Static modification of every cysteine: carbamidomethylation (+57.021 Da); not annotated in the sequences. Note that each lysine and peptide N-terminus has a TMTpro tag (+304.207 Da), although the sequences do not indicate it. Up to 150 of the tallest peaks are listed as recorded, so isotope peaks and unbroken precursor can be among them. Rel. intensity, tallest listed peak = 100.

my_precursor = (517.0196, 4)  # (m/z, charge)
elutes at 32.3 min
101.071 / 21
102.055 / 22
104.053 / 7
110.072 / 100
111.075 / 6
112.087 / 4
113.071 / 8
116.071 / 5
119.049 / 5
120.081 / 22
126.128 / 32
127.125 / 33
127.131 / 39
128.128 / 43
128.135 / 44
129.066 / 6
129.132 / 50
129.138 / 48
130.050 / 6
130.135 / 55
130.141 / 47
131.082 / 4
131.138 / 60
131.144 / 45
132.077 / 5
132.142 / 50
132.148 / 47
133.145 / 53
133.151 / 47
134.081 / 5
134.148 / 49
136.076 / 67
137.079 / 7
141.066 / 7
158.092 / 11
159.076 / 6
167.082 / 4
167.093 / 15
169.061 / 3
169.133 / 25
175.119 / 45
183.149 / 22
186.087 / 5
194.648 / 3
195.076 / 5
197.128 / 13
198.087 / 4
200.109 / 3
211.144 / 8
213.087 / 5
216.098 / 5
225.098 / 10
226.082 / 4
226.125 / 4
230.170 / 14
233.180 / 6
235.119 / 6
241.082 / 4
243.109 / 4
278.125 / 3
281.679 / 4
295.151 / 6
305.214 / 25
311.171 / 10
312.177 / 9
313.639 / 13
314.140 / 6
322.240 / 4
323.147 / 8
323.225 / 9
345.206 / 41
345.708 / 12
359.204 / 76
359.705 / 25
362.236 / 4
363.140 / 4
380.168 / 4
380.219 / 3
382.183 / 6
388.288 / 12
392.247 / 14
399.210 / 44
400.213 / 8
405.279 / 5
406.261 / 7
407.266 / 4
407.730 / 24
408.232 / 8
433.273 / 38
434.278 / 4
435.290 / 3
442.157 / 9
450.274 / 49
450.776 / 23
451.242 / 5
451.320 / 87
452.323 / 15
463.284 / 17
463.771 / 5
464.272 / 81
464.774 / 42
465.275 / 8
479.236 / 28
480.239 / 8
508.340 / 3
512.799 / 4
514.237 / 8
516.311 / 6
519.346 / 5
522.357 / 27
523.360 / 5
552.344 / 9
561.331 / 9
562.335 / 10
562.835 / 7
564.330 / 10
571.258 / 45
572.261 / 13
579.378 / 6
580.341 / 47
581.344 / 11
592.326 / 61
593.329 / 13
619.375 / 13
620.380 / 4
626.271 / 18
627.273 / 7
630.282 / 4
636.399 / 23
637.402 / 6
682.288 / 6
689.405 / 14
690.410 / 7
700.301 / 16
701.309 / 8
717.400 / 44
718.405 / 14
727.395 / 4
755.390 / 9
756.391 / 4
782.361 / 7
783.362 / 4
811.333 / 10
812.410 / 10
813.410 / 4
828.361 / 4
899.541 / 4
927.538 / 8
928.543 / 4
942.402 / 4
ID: QFHPLPVNQEGDSHR
Assignment confidence: confident, 99%
Close rivals: -
Modifications: only the fixed ones
Calculated mass: 2064.0462 Da
Backbone bonds with an ion: 13 of 14
Protein match: FGGY carbohydrate kinase domain-containing protein (FGGY, Q96C11)
Protein's organism: Homo sapiens
Order not shown by the fragments: S13-H14
Fragment matches: 101.071 = Q immonium | 102.055 = E immonium | 110.072 = H immonium | 111.075 = H immonium+i | 112.087 = R-17 immonium | 120.081 = F immonium | 126.128 = tag reporter | 127.125 = tag reporter | 127.131 = tag reporter | 128.128 = tag reporter | 128.135 = tag reporter | 129.132 = tag reporter | 129.138 = tag reporter | 130.135 = tag reporter | 130.141 = tag reporter | 131.138 = tag reporter | 131.144 = tag reporter | 132.142 = tag reporter | 132.148 = tag reporter | 133.145 = tag reporter | 133.151 = tag reporter | 134.148 = tag reporter | 158.092 = y1-17 | 169.133 = int PV-28 | 175.119 = y1 | 183.149 = int PL-28 | 197.128 = int PV | 200.109 = y3^2 | 211.144 = int PL | 225.098 = int SH | 235.119 = int HP | 243.109 = int NQ | 295.151 = y2-17 | 305.214 = intact tag | 311.171 = int PVN | 359.204 = b3^2 | 359.705 = b3^2+i | 382.183 = y3-17 | 399.210 = y3 | 400.213 = y3+i | 405.279 = a1 | 407.266 = int PLPV | 407.730 = b4^2 | 408.232 = b4^2+i | 433.273 = b1 | 434.278 = b1+i | 464.272 = b5^2 | 464.774 = b5^2+i | 465.275 = b5^2+2i | 512.799 = b6^2 | 514.237 = y4 | 552.344 = a2 | 562.335 = b7^2 | 562.835 = b7^2+i | 571.258 = y5 | 572.261 = y5+i | 580.341 = b2 | 581.344 = b2+i | 682.288 = y6-18 | 689.405 = a3 | 690.410 = a3+i | 700.301 = y6 | 701.309 = y6+i | 717.400 = b3 | 718.405 = b3+i | 811.333 = y7-17 | 828.361 = y7 | 899.541 = a5 | 927.538 = b5 | 928.543 = b5+i | 942.402 = y8

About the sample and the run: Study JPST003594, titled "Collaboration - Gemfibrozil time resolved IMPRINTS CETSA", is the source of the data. The sample analysed here came from Homo sapiens. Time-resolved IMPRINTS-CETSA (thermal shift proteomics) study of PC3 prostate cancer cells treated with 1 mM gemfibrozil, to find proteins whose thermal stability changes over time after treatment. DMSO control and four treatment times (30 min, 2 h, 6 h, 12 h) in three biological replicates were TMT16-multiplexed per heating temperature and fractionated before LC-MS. Recorded for this sample: strain: PC3; fraction: 8. enzyme=trypsin. Data were collected with HCD fragmentation on Q Exactive.